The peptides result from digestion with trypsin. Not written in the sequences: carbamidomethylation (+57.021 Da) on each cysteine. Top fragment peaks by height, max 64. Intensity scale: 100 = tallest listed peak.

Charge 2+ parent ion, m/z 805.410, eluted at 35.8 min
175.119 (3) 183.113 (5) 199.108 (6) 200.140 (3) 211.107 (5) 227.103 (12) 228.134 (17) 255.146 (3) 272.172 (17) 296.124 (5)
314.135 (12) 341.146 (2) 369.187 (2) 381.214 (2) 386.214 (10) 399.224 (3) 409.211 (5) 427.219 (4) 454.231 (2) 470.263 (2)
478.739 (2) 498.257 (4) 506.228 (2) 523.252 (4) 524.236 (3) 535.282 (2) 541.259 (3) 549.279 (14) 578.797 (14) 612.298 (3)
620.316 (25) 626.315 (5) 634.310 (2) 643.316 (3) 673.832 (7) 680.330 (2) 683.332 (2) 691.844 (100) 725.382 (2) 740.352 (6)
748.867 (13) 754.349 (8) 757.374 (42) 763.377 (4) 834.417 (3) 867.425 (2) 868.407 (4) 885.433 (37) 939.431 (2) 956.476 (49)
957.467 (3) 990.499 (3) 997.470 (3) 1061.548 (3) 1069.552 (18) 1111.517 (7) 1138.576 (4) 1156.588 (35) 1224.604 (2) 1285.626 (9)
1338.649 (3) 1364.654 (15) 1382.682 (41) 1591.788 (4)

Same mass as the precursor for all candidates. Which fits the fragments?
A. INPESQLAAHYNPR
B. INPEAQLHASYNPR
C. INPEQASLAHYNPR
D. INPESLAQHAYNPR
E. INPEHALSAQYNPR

Choice D, INPESLAQHAYNPR.

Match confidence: confident
Annotated peaks:
ion	m/z
y1	175.119
int. PE-CO	199.108
a2	200.140
b2-NH3	211.107
int. PE	227.103
b2	228.134
y2-NH3	255.146
y2	272.172
int. PES-H2O	296.124
int. PES	314.135
int. NPE	341.146
y3-NH3	369.187
y3	386.214
int. PESL	427.219
b4	454.231
y8++	478.739
int. PESLA	498.257
b5-H2O	523.252
b5-NH3	524.236
y9++	535.282
b5	541.259
y4	549.279
y10++	578.797
y5	620.316
int. PESLAQ	626.315
y11-H2O++	634.310
y11++	643.316
y12-NH3++	683.332
y12++	691.844
b7	725.382
y6-NH3	740.352
y13++	748.867
y6	757.374
y7-NH3	868.407
y7	885.433
y8	956.476
b9	990.499
b10	1061.548
y9	1069.552
y10-H2O	1138.576
y10	1156.588
b11	1224.604
y11	1285.626
b12	1338.649
y12	1382.682